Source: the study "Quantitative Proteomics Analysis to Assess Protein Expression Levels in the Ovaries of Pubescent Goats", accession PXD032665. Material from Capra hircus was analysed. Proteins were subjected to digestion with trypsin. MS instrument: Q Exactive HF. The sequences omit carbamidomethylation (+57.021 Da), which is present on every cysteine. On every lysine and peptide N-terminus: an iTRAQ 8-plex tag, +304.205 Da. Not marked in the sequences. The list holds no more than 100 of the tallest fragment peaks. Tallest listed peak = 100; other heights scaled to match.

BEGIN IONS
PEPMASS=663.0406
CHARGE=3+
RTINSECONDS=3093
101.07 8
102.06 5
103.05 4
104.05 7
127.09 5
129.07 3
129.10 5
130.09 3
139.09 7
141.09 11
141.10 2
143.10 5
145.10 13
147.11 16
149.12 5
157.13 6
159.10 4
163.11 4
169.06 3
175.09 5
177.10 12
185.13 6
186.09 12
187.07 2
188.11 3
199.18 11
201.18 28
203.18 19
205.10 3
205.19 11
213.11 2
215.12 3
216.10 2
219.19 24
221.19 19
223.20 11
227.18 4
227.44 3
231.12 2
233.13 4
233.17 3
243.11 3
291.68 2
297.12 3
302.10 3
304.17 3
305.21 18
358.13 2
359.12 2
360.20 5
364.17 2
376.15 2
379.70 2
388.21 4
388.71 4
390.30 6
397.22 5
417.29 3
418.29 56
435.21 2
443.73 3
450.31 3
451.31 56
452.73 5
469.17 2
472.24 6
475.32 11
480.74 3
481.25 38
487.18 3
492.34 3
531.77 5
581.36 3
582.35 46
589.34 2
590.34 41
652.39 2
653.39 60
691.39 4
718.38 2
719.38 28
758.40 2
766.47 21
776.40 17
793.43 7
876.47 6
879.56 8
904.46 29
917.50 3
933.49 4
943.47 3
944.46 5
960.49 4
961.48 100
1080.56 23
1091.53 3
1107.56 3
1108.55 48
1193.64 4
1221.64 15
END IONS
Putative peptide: IGDEGQGFLIAMK
Match confidence: 0.99
PTMs: only the fixed ones
Formula: C75[13C]14H147N21[15N]2O25S
Calculated mass: 1986.1070 Da
Precursor mass error: -3.5 ppm
Intensity explained: 66%
Protein match: Isobutyryl-CoA dehydrogenase, mitochondrial (ACAD8, A0A452E8J9)
Location: 259-271
Organism: Capra hircus
Residues the ladder does not order: none
Fragment ions: [(451.31, "y1"), (582.35, "y2"), (291.68, "y2^2+"), (653.39, "y3"), (766.47, "y4"), (879.56, "y5"), (418.29, "b1"), (475.32, "b2"), (590.34, "b3"), (719.38, "b4"), (776.40, "b5"), (904.46, "b6"), (961.48, "b7"), (1108.55, "b8"), (1221.64, "b9"), (758.40, "b5-H2O"), (943.47, "b7-H2O"), (944.46, "b7-NH3"), (1091.53, "b8-NH3"), (390.30, "a1"), (691.39, "a4"), (876.47, "a6"), (933.49, "a7"), (1080.56, "a8"), (1193.64, "a9"), (157.13, "int IA-CO"), (169.06, "int EG-H2O"), (177.10, "int GF-CO"), (185.13, "int IA"), (186.09, "int GQ"), (187.07, "int EG"), (199.18, "int LI-CO"), (205.10, "int GF"), (227.18, "int LI"), (243.11, "int GQG"), (302.10, "int GDE"), (101.07, "imm(Q)"), (102.06, "imm(E)"), (104.05, "imm(M)"), (305.21, "cleaved tag")]